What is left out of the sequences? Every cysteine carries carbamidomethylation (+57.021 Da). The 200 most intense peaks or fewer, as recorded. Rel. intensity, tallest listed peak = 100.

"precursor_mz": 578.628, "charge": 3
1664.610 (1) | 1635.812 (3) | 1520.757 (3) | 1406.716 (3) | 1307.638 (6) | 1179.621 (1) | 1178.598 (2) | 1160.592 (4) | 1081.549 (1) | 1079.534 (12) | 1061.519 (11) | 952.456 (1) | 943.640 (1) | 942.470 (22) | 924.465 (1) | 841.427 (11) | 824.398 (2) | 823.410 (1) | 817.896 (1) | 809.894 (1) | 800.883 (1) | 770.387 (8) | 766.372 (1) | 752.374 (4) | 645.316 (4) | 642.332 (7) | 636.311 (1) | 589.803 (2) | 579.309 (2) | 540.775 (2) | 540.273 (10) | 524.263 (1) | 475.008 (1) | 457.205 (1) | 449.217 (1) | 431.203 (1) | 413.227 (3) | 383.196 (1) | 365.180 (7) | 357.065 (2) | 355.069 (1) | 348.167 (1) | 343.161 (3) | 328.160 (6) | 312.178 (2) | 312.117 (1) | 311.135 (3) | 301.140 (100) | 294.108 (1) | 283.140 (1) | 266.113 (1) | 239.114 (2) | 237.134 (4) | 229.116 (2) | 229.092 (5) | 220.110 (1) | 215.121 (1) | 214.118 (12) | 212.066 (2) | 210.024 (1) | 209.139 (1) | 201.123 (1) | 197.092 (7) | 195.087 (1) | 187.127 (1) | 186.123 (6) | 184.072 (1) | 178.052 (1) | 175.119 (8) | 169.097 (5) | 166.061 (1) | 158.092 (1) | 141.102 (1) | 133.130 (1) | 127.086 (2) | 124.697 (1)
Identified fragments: 158.092 is a2+, 175.119 is y1+, 312.178 is y2+, 579.309 is y4-H2O+, 589.803 is y9++, 645.316 is y10-H2O++, 823.410 is y13-NH3++, 1160.592 is y9-H2O+, 1178.598 is y9+, 1307.638 is y10+
First choice: ANQLELETHTREHR (confidence 90%)
Modifications: none; Formula: C71H116N26O25; Monoisotopic mass: 1732.8605 Da; Bond coverage: 4 of 13; Source protein: Zinc finger protein 827 (Zfp827, A0A571BE87); Organism: Mus musculus; Order taken from the database: A1-L4, L6-E12

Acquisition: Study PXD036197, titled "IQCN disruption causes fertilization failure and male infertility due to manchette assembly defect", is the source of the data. Species: Mus musculus. Recorded for this sample: strain: C57BL/6J; material: testis; time: 8 weeks of age; extract: calmodulin immunoprecipitation eluate. Proteolysis was carried out with trypsin. Instrument used: Q Exactive HF. These are deconvoluted peaks, so an ion of higher charge, the precursor included, can appear at its 1+ m/z.